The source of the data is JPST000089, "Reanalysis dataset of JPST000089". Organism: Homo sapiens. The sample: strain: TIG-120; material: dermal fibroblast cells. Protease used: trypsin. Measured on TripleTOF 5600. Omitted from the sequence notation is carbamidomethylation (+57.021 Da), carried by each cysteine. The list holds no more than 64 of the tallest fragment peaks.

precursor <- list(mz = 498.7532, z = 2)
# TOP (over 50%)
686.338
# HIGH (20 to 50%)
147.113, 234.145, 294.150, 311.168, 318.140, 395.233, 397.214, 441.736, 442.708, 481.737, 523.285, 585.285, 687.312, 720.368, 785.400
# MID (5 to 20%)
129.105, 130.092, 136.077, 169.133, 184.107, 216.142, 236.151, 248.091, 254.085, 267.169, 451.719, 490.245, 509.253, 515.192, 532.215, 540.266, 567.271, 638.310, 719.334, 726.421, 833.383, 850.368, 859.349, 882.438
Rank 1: NPVTSTYSK (prob. 0.99)
Formula: C43H69N11O16
Theoretical neutral mass: 995.4924 Da
Mass error: -0.5 ppm
Backbone bonds with an ion: 7 of 8
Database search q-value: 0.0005
Species: Homo sapiens
Stretches of unproven order: S5-T6
Matched peaks:
- imm Y, 136.077
- y1, 147.113
- a2, 184.107
- y2, 234.145
- b3-17, 294.150
- b3, 311.168
- y3, 397.214
- y8^2, 441.736
- precursor-17^2, 490.245
- y5-18, 567.271
- y5, 585.285
- y6, 686.338
- y7, 785.400
- b8-17, 833.383